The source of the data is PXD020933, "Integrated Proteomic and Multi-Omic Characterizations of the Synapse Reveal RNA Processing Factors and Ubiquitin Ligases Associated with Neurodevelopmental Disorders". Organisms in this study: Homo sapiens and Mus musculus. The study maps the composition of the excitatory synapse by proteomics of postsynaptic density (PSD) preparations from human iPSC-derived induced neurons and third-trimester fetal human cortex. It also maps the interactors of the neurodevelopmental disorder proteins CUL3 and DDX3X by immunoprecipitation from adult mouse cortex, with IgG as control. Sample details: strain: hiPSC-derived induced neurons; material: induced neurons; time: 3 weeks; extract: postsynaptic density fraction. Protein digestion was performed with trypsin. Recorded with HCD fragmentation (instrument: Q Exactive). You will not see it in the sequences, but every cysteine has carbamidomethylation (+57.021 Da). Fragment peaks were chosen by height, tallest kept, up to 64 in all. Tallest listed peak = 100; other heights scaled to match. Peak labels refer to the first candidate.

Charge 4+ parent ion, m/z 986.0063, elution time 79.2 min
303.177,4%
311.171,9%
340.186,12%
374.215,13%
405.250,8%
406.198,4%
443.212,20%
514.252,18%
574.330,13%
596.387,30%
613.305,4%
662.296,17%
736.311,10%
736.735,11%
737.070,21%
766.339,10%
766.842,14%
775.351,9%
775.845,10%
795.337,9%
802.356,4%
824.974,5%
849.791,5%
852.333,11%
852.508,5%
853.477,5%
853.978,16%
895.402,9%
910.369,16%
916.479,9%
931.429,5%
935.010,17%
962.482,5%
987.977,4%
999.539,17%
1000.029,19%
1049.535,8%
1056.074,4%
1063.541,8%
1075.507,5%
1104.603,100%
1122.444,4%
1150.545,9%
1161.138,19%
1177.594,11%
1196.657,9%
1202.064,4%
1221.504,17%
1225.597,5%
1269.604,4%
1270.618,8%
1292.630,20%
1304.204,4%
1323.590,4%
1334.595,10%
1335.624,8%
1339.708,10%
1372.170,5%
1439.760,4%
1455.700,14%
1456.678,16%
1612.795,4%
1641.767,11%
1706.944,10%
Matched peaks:
596.387: y5
1339.708: y11
824.974: y14^2
853.477: y15^2
935.010: y16^2
999.539: y17^2
1056.074: y18^2
1104.603: y19^2
736.735: y19^3
1161.138: y20^2
1196.657: y21^2
1304.204: y23^2
406.198: b3
795.337: b6
910.369: b7
1122.444: b9
1221.504: b10
1334.595: b11
340.186: internal-PIE
737.070: y19^3 M+1
Top hit: IEYCTQDPDVINTALPIEYGPLVEEEEKVPVRPK
Match confidence: 90%
PTMs: only the fixed ones | Formula: C176H278N42O58S | Calculated monoisotopic mass: 3939.9816 Da | Error: +3.7 ppm | Cleavages seen: 16 of 33 | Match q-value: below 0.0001 | Source protein: ALK tyrosine kinase receptor (ALK, Q9UM73) | Position in protein: 1383-1416 | Taxon: Homo sapiens